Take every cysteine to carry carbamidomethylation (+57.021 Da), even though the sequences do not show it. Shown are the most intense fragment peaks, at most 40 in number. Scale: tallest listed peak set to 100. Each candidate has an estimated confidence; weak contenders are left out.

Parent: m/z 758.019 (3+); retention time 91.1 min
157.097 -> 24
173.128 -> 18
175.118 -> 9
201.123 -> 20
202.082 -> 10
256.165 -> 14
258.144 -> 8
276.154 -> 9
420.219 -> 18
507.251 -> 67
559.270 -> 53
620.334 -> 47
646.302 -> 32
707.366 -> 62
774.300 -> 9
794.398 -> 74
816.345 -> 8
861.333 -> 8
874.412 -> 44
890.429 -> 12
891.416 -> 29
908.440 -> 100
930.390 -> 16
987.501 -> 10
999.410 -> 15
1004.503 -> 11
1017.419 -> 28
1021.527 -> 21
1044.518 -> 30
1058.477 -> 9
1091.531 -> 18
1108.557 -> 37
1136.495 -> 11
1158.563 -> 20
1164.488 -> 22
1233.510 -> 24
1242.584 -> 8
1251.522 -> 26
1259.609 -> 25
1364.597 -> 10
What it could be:
1. GVSGDRDENSFSLNSSLSSSAR (high, 99%)
Modified residues: none
Formula: C90H146N30O39
Explained intensity: 73%
Bonds covered: 13 of 21
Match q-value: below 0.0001
Peak labels:
157.097 -> 24 b2
173.128 -> 18 internal SL-CO
175.118 -> 9 y1
201.123 -> 20 internal SL
202.082 -> 10 internal NS
256.165 -> 14 ?
258.144 -> 8 ?
276.154 -> 9 ?
420.219 -> 18 y4
507.251 -> 67 y5
559.270 -> 53 ?
620.334 -> 47 y6
646.302 -> 32 ?
707.366 -> 62 y7
774.300 -> 9 ?
794.398 -> 74 y8
816.345 -> 8 b8
861.333 -> 8 ?
874.412 -> 44 ?
890.429 -> 12 y9-H2O
891.416 -> 29 y9-NH3
908.440 -> 100 y9
930.390 -> 16 b9
987.501 -> 10 ?
999.410 -> 15 b10-H2O
1004.503 -> 11 y10-NH3
1017.419 -> 28 b10
1021.527 -> 21 y10
1044.518 -> 30 ?
1058.477 -> 9 y20^2
1091.531 -> 18 y11-NH3
1108.557 -> 37 y11
1136.495 -> 11 a11
1158.563 -> 20 ?
1164.488 -> 22 b11
1233.510 -> 24 b12-H2O
1242.584 -> 8 ?
1251.522 -> 26 b12
1259.609 -> 25 ?
1364.597 -> 10 b13

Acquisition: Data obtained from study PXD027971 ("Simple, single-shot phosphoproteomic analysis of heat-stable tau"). Species listed for the study: Macaca mulatta and Rattus norvegicus. Sample conditions: material: dorsolateral prefrontal cortex; time: 19.5 years of age; age group: aged, low tau phosphorylation; extract: heat-stable fraction, total lysate (unenriched). Digestion enzyme: trypsin. Instrument for these spectra: Q Exactive.